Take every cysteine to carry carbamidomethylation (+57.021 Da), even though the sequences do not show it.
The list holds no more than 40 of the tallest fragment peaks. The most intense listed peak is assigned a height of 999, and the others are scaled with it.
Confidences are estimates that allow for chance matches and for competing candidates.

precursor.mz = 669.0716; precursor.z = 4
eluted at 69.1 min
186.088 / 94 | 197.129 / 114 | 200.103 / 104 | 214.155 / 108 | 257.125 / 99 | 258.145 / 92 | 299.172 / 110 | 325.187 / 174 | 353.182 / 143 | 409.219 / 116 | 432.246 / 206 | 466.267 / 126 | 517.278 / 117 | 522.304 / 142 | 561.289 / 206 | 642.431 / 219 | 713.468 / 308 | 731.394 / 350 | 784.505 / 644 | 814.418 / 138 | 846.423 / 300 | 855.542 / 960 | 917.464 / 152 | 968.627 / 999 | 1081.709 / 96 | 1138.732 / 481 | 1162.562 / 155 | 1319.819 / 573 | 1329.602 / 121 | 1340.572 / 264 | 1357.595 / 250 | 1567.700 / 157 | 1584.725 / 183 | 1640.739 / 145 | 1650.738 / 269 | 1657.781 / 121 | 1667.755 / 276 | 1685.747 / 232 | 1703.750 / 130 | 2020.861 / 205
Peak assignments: y4 (432.25), y5 (561.29), y7 (731.39), y8 (846.42), y9 (917.46), y17 (1703.75), y20 (2020.86), b3 (299.17), b12 (1357.60), b15 (1584.73), y2-18 (258.15), b4-18 (409.22), b5-18 (522.30), b12-17 (1340.57), b15-17 (1567.70), b16-18 (1667.76), a2 (214.16), a12 (1329.60)
First choice: QIGQILTSEGYEVAGTAADGLEGVEK with a calcium ion in place of two protons (+37.947 Da); the site is not settled
Chance of being right: 0.40

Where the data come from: Sample details: organism: Treponema phagedenis; material: cell pellet. The digesting enzyme was trypsin. Source instrument: Q Exactive.